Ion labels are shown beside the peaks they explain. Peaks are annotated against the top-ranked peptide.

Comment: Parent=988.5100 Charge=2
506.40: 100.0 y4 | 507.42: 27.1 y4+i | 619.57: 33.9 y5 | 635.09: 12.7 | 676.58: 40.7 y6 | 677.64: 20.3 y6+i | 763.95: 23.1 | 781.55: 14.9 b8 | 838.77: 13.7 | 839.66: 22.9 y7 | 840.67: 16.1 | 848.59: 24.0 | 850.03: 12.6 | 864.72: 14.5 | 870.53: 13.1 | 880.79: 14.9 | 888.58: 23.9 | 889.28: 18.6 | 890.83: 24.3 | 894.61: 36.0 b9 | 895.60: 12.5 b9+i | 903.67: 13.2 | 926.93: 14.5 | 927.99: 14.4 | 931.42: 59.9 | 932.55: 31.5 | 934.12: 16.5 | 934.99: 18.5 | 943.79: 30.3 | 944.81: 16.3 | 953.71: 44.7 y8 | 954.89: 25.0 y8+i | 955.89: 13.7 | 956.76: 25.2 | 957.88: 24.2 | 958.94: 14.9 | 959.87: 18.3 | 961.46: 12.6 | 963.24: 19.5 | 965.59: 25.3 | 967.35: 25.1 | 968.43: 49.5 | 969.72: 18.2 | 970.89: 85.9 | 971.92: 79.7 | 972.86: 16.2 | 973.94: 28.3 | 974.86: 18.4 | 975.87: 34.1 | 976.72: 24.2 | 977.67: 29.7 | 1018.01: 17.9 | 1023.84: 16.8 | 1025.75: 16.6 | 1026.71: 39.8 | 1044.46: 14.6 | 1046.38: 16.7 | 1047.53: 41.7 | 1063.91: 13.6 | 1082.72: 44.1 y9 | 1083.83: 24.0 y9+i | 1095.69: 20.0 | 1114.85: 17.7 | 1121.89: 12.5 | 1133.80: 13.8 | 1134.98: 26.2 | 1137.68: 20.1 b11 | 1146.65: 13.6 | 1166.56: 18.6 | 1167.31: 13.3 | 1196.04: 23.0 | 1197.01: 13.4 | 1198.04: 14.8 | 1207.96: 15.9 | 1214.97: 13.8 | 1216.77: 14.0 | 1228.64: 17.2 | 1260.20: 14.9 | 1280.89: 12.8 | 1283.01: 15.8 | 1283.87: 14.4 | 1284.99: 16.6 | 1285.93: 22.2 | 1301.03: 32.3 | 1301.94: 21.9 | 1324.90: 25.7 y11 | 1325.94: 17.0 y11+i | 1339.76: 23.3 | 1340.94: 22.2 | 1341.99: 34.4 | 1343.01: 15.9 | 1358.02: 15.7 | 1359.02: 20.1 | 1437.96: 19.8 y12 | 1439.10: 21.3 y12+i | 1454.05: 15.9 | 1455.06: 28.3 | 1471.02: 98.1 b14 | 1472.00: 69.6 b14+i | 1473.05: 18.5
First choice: EAPAAVIELENYGLPFSR
Probability correct: 0.99
Theoretical neutral mass: 1975.0051 Da; Precursor mass error: +0.2 ppm; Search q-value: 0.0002; Measured neutral mass: 1975.005 Da

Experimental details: The specimen is from Selaginella moellendorffii. Recorded for this sample: run type: fraction series; material: green tissue; extract: native protein extract, size exclusion chromatography; fraction: SEC fraction 05. The sample was digested using trypsin. Acquisition instrument: Orbitrap Fusion Lumos. Fragment tolerance: 0.5 m/z.